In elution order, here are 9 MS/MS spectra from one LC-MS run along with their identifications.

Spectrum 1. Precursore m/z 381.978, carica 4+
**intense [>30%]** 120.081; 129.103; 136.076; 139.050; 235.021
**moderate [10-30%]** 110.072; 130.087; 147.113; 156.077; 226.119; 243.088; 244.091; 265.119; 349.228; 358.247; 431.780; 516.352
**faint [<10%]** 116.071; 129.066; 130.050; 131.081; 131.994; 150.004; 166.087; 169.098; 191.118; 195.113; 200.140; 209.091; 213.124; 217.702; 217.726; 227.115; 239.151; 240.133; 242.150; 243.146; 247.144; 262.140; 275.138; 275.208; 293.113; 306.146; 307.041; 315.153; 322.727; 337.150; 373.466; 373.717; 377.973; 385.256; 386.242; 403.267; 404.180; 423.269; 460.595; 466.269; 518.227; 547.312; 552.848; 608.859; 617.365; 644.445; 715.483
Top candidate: KYENKFAKLQKK - very strong, 99%
PTMs: none
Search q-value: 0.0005
Source protein: Troponin I (HERILL_LOCUS13438, A0A7R8V3H8)
Protein positions: 154-165
Order not shown by the fragments: N4-K5
Assigned peaks:
120.081 → immonium F
129.103 → y1-H2O
130.087 → y1-NH3
136.076 → immonium Y
147.113 → y1
275.138 → b2-NH3
275.208 → y2
322.727 → y5^2
358.247 → y6^2
385.256 → y3-H2O
386.242 → y3-NH3
403.267 → y3
404.180 → b3-NH3
423.269 → y7-NH3^2
431.780 → y7^2
466.269 → y11^3
516.352 → y4
518.227 → b4-NH3
552.848 → y9^2
608.859 → y10-NH3^2
617.365 → y10^2
644.445 → y5
715.483 → y6

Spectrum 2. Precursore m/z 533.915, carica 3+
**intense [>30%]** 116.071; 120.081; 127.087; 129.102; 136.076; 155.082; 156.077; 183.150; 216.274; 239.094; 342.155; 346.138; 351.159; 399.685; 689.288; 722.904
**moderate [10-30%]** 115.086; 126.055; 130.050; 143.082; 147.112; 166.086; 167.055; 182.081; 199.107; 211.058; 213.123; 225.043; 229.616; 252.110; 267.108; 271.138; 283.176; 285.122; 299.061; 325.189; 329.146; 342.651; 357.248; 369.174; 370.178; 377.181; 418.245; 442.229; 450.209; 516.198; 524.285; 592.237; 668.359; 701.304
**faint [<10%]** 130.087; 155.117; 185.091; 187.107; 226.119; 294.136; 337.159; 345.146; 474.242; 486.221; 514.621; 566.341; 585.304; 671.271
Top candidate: HNPHTNPLPSGYEH - very strong, 99%
PTMs: none
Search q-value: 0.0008
Source protein: Cytochrome c oxidase subunit (HERILL_LOCUS13394, A0A7R8V3E7)
Protein positions: 96-109
Order not shown by the fragments: H1-N2, P3-H4, S10-Y12
Assigned peaks:
136.076 → immonium Y
156.077 → y1
252.110 → b2
267.108 → y2-H2O
285.122 → y2
294.136 → b5^2
325.189 → internal-NPL
342.155 → b6-H2O^2
342.651 → b6-NH3^2
345.146 → y6^2
351.159 → b6^2
399.685 → b7^2
450.209 → y8^2
486.221 → b4
592.237 → y5
671.271 → y6-H2O
689.288 → y6
701.304 → b6

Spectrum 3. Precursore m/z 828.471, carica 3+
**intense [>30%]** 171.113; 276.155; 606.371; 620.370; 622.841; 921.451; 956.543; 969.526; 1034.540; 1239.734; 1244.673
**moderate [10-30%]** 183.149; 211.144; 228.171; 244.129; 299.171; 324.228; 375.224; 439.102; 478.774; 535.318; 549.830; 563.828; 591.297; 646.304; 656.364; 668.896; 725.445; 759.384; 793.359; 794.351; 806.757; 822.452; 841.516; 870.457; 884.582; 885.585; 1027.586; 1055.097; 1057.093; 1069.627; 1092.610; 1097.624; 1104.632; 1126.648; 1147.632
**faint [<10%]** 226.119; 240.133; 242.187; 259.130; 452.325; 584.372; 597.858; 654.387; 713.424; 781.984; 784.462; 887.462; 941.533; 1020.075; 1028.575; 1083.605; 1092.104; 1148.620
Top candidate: AVIDKEKKDVIPILKSDSEVKE - very strong, 99%
PTMs: none
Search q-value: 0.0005
Source protein: Uncharacterized protein (HERILL_LOCUS137, A0A7R8YL45)
Protein positions: 17-38
Order not shown by the fragments: A1-V2, I3-E6, K8-D9, S16-D17, S18-E19, K21-E22
Assigned peaks:
171.113 → b2
183.149 → internal-IP-CO
211.144 → internal-IP
228.171 → internal-VK
242.187 → internal-LK
244.129 → internal-DK
259.130 → y2-NH3
276.155 → y2
324.228 → internal-IPI
375.224 → y3
452.325 → internal-PILK
563.828 → b10^2
591.297 → y5
620.370 → b11^2
622.841 → y11^2
654.387 → internal-PILKSD
656.364 → b6
668.896 → b12^2
725.445 → b13^2
781.984 → b14^2
784.462 → b7
793.359 → y7
921.451 → y8
1027.586 → b9
1034.540 → y9
1055.097 → b19^2
1092.104 → y19-NH3^2
1092.610 → y19-NH3^2+i
1104.632 → b20^2
1126.648 → b10
1147.632 → y10
1239.734 → b11
1244.673 → y11

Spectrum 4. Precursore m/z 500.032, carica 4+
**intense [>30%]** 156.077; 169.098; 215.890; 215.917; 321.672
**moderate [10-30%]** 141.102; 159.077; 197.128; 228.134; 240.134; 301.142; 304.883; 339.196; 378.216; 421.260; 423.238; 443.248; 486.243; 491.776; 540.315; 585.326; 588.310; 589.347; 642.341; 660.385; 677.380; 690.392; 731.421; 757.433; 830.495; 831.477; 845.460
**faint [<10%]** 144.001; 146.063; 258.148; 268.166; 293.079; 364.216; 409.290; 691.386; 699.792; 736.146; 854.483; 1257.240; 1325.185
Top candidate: PPPGHVGLVQVAPAHGTLLH - strong, 90%
PTMs: none
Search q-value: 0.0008
Source protein: Uncharacterized protein (HERILL_LOCUS4052, A0A7R8YPN0)
Protein positions: 18-37
Order not shown by the fragments: P1-H5, V6-G7, V11-A12, P13-A14, G16-L19
Assigned peaks:
156.077 → y1
240.134 → internal-APA
268.166 → internal-VAP
321.672 → b7^2
339.196 → y6^2
378.216 → b8^2
423.238 → y8^2
486.243 → b5
491.776 → b10^2
540.315 → y5
642.341 → b7
677.380 → y6
845.460 → y8
854.483 → b9

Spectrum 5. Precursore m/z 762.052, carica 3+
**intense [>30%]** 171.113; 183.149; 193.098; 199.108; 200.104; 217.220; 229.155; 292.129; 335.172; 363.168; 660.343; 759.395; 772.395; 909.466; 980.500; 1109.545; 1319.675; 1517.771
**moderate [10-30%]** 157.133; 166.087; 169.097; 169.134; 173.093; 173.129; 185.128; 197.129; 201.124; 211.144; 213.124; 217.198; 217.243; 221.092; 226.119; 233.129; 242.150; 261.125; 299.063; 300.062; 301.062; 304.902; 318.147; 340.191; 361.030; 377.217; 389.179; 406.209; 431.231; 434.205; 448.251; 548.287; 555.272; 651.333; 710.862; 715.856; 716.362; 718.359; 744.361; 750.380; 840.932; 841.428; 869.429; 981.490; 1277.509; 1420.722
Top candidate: AAGYALGYPTPIEAHSYRIAY - very strong, 99%
PTMs: none
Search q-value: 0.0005
Source protein: Uncharacterized protein (HERILL_LOCUS5727, A0A7R8YRQ4)
Protein positions: 71-91
Order not shown by the fragments: A1-G3, P11-I12, S16-Y21
Assigned peaks:
200.104 → b3
242.150 → internal-ALG
292.129 → internal-AGY
318.147 → internal-GYP
335.172 → a4
363.168 → b4
406.209 → a5
431.231 → internal-LGYP
434.205 → b5
548.287 → internal-PIEAH
555.272 → y9^2
651.333 → y11-H2O^2
660.343 → y11^2
710.862 → y12^2
750.380 → y13-H2O^2
759.395 → y13^2
772.395 → y6
840.932 → y14^2
841.428 → y14^2+i
869.429 → y15^2
909.466 → y7
980.500 → y8
1109.545 → y9
1319.675 → y11
1420.722 → y12
1517.771 → y13

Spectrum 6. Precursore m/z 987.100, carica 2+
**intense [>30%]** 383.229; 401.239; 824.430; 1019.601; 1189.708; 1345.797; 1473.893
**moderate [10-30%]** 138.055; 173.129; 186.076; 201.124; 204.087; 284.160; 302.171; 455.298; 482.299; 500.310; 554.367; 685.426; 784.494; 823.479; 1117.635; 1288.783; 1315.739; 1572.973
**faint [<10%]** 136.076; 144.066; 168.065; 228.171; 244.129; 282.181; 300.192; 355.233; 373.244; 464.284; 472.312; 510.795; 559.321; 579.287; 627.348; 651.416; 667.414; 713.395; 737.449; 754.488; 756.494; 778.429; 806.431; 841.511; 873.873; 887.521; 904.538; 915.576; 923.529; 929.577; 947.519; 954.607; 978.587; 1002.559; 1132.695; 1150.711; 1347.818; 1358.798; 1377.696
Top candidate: TVTVVKGVGIPVPVQRNIP - very strong, 99%
PTMs: none
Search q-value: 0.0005
Source protein: Uncharacterized protein (HERILL_LOCUS8684, A0A7R8URU7)
Protein positions: 148-166
Order not shown by the fragments: T1-V2, P11-V12, P13-I18
Assigned peaks:
173.129 → a2
201.124 → b2
228.171 → internal-VK
282.181 → internal-VTV-H2O
284.160 → b3-H2O
300.192 → internal-VTV
302.171 → b3
373.244 → a4
383.229 → b4-H2O
401.239 → b4
472.312 → a5
482.299 → b5-H2O
500.310 → b5
667.414 → b7-H2O
685.426 → b7
737.449 → y14^2
756.494 → a8
784.494 → b8
823.479 → y7
841.511 → b9
929.577 → b18^2
954.607 → b10
978.587 → p-NH3^2
1019.601 → y9
1132.695 → y10
1150.711 → b12
1189.708 → y11
1288.783 → y12
1345.797 → y13
1473.893 → y14
1572.973 → y15

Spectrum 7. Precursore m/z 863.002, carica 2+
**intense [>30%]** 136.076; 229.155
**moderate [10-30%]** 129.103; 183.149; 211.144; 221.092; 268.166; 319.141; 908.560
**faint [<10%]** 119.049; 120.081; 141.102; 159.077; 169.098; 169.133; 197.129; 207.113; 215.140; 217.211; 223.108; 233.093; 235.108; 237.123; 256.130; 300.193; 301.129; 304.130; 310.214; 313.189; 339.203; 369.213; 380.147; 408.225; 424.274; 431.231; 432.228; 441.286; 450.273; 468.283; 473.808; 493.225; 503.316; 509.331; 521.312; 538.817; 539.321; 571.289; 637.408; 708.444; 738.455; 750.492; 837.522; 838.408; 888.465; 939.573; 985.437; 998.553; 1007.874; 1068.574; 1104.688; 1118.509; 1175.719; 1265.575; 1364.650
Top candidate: SAPLVAKAVAPVAYSAPL - very strong, 99%
PTMs: none
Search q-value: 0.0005
Order not shown by the fragments: S1-A2, K7-A8, P11-V12, Y14-S15, P17-L18
Assigned peaks:
136.076 → immonium Y
141.102 → internal-AP-CO
159.077 → b2
169.098 → internal-AP
169.133 → internal-PV-CO
197.129 → internal-PV
207.113 → internal-AY-CO
211.144 → y2-H2O
229.155 → y2
235.108 → internal-AY
256.130 → b3
268.166 → internal-VAP
300.193 → y3
310.214 → internal-PLV
339.203 → internal-AVAP
369.213 → b4
431.231 → internal-PVAY
450.273 → b5-H2O
468.283 → b5
521.312 → b6-H2O
539.321 → b6
738.455 → b8
837.522 → b9
908.560 → b10
1104.688 → b12
1175.719 → b13

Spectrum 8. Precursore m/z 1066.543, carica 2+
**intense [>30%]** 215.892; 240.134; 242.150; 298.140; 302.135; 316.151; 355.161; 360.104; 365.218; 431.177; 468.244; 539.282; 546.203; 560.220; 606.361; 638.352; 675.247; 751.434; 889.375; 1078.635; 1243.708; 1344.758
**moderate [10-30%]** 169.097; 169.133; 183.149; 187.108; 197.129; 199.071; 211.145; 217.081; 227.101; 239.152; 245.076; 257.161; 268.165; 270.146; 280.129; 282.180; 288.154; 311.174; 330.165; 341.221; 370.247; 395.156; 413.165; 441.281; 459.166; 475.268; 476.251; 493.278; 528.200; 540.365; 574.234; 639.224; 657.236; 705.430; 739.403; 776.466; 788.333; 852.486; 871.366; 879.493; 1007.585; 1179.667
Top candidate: (ac)-SSVDEDLTPEQIAVLQKAF - very strong, 99%
PTMs: acetylation on the N-terminus
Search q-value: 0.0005
Source protein: EF-hand domain-containing protein (HERILL_LOCUS6467, A0A7R8YS70)
Protein positions: 2-20
Order not shown by the fragments: S1-S2, P9-I12, K17-F19
Assigned peaks:
169.097 → internal-SV-H2O
187.108 → internal-SV
199.071 → b2-H2O
217.081 → b2
227.101 → internal-PE
242.150 → internal-QI
245.076 → internal-DE
257.161 → internal-QK
288.154 → a3
298.140 → b3-H2O
302.135 → internal-SVD
316.151 → b3
330.165 → internal-DLT
341.221 → internal-VLQ
355.161 → internal-PEQ
360.104 → internal-DED
365.218 → y3
370.247 → internal-LQK
413.165 → b4-H2O
431.177 → b4
441.281 → internal-LQKA
468.244 → internal-PEQI
475.268 → y4-H2O
476.251 → y4-NH3
493.278 → y4
539.282 → internal-PEQIA
560.220 → b5
606.361 → y5
638.352 → internal-PEQIAV
657.236 → b6-H2O
675.247 → b6
705.430 → y6
776.466 → y7
788.333 → b7
871.366 → b8-H2O
889.375 → b8
1243.708 → y11
1344.758 → y12

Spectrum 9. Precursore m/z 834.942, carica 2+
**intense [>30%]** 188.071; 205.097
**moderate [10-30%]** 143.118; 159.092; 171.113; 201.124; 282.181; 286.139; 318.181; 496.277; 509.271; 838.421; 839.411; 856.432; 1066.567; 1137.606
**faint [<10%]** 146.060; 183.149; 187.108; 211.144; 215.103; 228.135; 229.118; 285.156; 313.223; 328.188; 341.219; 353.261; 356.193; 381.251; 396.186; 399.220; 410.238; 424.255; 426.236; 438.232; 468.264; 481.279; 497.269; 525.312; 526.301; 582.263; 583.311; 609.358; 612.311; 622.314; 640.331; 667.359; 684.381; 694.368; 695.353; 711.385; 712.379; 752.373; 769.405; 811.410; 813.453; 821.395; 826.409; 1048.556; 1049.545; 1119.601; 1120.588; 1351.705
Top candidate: GLGLNAWGSPLAVDLW - very strong, 99%
PTMs: none
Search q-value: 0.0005
Order not shown by the fragments: G1-L2, N5-A6, P10-L11, V13-D14
Assigned peaks:
143.118 → a2
159.092 → immonium W
171.113 → b2
183.149 → internal-PL-CO
187.108 → internal-VD-CO
201.124 → internal-DL-CO
205.097 → y1
211.144 → internal-PL
215.103 → internal-VD
228.135 → b3
229.118 → internal-DL
282.181 → internal-PLA
285.156 → internal-GLN
286.139 → internal-AVD
313.223 → a4
318.181 → y2
328.188 → internal-VDL
341.219 → b4
356.193 → internal-GLNA
381.251 → internal-PLAV
438.232 → b5-NH3
496.277 → internal-PLAVD
509.271 → b6-NH3
526.301 → b6
609.358 → internal-PLAVDL
684.381 → a7
694.368 → b7-H2O
695.353 → b7-NH3
712.379 → b7
752.373 → b8-NH3
769.405 → b8
813.453 → y7
838.421 → b9-H2O
839.411 → b9-NH3
856.432 → b9
1048.556 → b11-H2O
1049.545 → b11-NH3
1066.567 → b11
1119.601 → b12-H2O
1120.588 → b12-NH3
1137.606 → b12
1351.705 → b14

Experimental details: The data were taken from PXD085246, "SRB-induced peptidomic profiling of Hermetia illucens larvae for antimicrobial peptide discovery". The sample is from Hermetia illucens. Sample details: material: whole larvae; time: fifth-instar larvae, 24 h after challenge; treatment: untreated control; extract: 8 M urea lysate, ultrafiltration filtrate (peptides). These peptides were analyzed without prior protease digestion. Data were collected with HCD fragmentation on Q Exactive HF-X.